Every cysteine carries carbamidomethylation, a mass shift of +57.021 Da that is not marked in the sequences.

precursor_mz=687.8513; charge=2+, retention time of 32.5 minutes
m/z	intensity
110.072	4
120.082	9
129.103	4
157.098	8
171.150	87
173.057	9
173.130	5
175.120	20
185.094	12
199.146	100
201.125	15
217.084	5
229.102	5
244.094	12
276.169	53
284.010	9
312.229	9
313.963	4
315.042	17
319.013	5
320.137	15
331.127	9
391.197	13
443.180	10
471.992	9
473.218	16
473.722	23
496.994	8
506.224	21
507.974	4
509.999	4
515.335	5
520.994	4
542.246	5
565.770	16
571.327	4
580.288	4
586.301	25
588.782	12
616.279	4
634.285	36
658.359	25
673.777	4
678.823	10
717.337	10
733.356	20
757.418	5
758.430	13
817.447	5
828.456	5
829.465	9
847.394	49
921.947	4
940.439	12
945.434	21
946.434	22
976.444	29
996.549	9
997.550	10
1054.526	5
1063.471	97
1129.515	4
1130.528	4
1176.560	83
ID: VVLSENVQN[Deamidated]DTR (0.98)
PTMs: deamidation on N9
Elemental formula: C56H95N17O23
Protein's organism: Homo sapiens
Order not fixed by the main ion series: none
Explained peaks: {"171.150": "a2", "173.130": "internal-LS-CO", "175.120": "y1", "199.146": "b2", "201.125": "internal-LS", "217.084": "internal-SE", "244.094": "internal-EN", "276.169": "y2", "312.229": "b3", "331.127": "internal-SEN", "391.197": "y3", "506.224": "y4", "588.782": "y10(2+)", "616.279": "y5-H2O", "634.285": "y5", "733.356": "y6", "847.394": "y7", "976.444": "y8", "1063.471": "y9", "1176.560": "y10"}

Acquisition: Sample species: Homo sapiens. Proteins were cut into peptides with trypsin. The technique used to fragment the peptides was HCD.